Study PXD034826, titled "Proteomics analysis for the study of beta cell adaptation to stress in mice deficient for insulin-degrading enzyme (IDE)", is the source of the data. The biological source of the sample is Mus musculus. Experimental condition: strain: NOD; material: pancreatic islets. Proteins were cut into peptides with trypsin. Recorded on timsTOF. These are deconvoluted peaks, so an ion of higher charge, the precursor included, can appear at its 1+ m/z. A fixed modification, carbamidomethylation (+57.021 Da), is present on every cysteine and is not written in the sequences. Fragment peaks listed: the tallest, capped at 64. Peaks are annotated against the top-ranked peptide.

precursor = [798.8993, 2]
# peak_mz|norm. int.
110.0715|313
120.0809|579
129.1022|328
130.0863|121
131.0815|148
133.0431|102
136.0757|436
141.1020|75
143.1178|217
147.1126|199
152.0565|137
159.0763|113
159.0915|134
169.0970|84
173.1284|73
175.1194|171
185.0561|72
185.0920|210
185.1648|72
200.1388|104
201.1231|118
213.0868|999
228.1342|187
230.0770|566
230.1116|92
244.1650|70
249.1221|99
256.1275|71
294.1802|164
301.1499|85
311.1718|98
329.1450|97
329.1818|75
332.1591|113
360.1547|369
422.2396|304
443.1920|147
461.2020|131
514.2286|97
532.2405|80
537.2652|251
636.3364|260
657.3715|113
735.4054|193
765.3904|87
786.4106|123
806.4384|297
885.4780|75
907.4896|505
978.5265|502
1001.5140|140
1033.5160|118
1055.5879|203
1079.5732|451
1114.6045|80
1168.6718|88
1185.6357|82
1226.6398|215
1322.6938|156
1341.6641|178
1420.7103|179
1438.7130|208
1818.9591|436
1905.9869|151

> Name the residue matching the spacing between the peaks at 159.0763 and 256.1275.
The difference is 97.0512, which corresponds to proline (P), residue mass 97.0528.

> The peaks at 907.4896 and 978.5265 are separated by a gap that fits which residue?
Peak-to-peak difference 71.0369; matches alanine (A), residue mass 71.0371.

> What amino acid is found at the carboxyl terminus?
K (lysine).

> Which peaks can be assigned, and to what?
147.1126 y1 +K, 294.1802 y2 +F, 422.2396 y4 +GA, 537.2652 y5 +D, 636.3364 y6 +V, 735.4054 y7 +V, 806.4384 y8 +A, 907.4896 y9 +T, 978.5265 y10 +A, 1079.5732 y11 +T, 1226.6398 y12 +F, 1341.6641 y13 +D, 1438.7130 y14 +P, 159.0763 b2 +SA, 256.1275 b3 +P, 129.1022 y1-H2O, 130.0863 y1-NH3, 1420.7103 y14-H2O, 131.0815 a2, 228.1342 a3, 141.1020 AP-CO internal, 169.0970 AP internal, 185.0920 PD-CO internal, 213.0868 PD internal, 249.1221 FT internal, 360.1547 PDF internal, 461.2020 PDFT internal, 532.2405 PDFTA internal, 120.0809 Imm-F

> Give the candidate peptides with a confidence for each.
SAPDFTATAVVDGAFK (confident)

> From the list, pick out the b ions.
b2 and b3.